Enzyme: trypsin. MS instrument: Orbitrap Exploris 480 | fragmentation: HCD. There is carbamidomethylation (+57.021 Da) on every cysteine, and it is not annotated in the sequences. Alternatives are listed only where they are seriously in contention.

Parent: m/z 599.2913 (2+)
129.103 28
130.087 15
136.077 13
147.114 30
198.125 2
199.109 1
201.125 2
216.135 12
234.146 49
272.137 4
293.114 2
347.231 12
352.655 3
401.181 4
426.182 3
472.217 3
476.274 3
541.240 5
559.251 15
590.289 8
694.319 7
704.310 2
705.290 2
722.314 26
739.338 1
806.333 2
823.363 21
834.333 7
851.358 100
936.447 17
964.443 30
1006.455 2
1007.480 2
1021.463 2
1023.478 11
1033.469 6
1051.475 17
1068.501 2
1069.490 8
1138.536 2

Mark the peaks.
851.358  b7
234.146  y2
964.443  b8
147.114  y1
129.103  y1-H2O
722.314  b6
823.363  a7
936.447  a8
1051.475  b9
559.251  b5
130.087  y1-NH3
136.077  immonium Y
216.135  y2-H2O
347.231  y3
1023.478  a9
590.289  prec-H2O++
694.319  a6
834.333  b7-NH3
1033.469  b9-H2O
541.240  b5-H2O
401.181  b3
272.137  b2
352.655  b6-H2O++
426.182  b7++
472.217  b4
476.274  y4
201.125  internal LS
293.114  internal YE
704.310  b6-H2O
705.290  b6-NH3

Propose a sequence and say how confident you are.
RDEASYELSK, confident